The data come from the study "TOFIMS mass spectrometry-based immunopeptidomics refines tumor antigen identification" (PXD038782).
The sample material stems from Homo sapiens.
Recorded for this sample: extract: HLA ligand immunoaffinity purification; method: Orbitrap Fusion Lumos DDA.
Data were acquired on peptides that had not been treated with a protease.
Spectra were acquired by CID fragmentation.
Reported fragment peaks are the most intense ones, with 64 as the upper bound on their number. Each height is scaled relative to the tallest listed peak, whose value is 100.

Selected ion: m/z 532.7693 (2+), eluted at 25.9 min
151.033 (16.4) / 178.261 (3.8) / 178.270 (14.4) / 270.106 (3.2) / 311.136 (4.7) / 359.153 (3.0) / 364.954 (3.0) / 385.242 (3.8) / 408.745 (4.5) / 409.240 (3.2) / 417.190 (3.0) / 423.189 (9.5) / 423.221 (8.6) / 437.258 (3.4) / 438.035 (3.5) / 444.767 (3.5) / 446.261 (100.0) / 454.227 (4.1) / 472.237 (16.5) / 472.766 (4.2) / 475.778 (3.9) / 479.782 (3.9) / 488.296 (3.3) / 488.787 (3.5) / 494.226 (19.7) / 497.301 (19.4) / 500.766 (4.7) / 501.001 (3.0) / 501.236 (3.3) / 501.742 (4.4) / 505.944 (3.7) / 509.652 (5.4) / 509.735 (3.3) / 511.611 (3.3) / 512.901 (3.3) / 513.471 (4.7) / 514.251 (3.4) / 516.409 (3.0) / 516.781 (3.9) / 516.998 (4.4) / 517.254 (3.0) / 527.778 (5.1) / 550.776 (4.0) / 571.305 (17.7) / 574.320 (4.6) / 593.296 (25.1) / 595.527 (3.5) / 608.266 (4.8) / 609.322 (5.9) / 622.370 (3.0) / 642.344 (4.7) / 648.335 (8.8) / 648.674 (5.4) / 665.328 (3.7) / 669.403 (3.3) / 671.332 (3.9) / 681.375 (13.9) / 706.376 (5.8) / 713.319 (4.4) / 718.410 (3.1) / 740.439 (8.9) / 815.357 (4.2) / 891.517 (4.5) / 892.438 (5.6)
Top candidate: ATDALVAM(+15.99)EK
How sure: 0.99
Modified residues: oxidation on M8; Mass error: +2.0 ppm; Matched intensity: 25%; Backbone bonds with an ion: 5 of 9; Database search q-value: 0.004; Species: Homo sapiens; Neutral mass: 1063.524 Da; Residues whose order the peaks leave open: A1-T2, D3-A4, M8-K10
Assigned peaks:
270.11	b3-H2O
359.15	b4
423.19	y3
454.23	b5-H2O
472.24	b5
494.23	y4
500.77	precursor-CH4SO 2+
571.31	b6
593.30	y5
642.34	b7
706.38	y6
892.44	y8